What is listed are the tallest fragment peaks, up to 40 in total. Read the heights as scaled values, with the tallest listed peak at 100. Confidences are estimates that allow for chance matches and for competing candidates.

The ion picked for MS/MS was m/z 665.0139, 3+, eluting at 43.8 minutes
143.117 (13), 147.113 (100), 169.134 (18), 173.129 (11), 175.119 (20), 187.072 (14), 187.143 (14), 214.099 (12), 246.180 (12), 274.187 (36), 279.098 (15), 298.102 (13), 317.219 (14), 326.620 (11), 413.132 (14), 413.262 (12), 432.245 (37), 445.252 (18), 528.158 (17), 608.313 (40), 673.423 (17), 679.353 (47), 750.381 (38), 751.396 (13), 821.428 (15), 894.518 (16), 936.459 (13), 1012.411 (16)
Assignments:
- 679.353: y6
- 608.313: y5
- 175.119: y1
- 445.252: y4
- 894.518: b8
- 821.428: y8
- 936.459: y9
- 413.262: b3
Proposed sequence: KRQPVLGDYDAAAYAQAR
Match confidence: confident, 99%
Modifications: none
Calculated monoisotopic mass: 1992.0177 Da
Cleavages seen: 8 of 17
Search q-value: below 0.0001
Order not shown by the fragments: K1-Q3, P4-D8, A15-A17

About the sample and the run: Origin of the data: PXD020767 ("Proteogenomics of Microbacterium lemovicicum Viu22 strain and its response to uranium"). Derived from Microbacterium sp. LEw-1055. Recorded for this sample: strain: Viu22. Cleavage enzyme: trypsin. Instrument | Q Exactive HF.